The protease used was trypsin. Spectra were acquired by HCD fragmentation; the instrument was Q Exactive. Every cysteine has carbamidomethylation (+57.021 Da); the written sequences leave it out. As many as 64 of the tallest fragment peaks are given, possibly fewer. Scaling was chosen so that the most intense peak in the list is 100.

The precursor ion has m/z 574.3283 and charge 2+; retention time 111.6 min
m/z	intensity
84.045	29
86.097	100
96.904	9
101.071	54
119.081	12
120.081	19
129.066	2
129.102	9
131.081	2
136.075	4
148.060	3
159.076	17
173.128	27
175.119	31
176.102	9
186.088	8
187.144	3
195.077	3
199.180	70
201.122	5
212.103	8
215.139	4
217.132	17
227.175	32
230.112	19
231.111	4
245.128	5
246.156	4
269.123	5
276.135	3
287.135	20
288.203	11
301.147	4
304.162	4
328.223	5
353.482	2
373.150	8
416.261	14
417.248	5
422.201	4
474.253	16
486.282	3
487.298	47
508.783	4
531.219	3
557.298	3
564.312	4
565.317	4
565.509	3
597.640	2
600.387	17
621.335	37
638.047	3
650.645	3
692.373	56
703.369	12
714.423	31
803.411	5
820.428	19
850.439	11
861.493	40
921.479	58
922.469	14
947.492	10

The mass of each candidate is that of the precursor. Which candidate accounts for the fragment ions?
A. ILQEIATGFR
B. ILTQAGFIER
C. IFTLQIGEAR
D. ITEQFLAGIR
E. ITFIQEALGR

B; ILTQAGFIER. Totals of matched b and y ions: 3 for A, 10 for B, 2 for C, 4 for D and 3 for E.

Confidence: 99%
Ions assigned: 175.119 is y1, 304.162 is y2, 417.248 is y3, 564.312 is y4, 621.335 is y5, 692.373 is y6, 820.428 is y7, 921.479 is y8, 227.175 is b2, 328.223 is b3, 287.135 is y2-NH3, 803.411 is y7-NH3, 508.783 is y9-H2O 2+, 199.180 is a2, 565.317 is precursor-H2O 2+, 129.066 is internal-AG, 187.144 is internal-LT-CO, 212.103 is internal-TQ-H2O, 215.139 is internal-LT, 230.112 is internal-TQ, 276.135 is internal-AGF, 84.045 is Imm-E-H2O, 86.097 is Imm-L/I, 101.071 is Imm-Q, 120.081 is Imm-F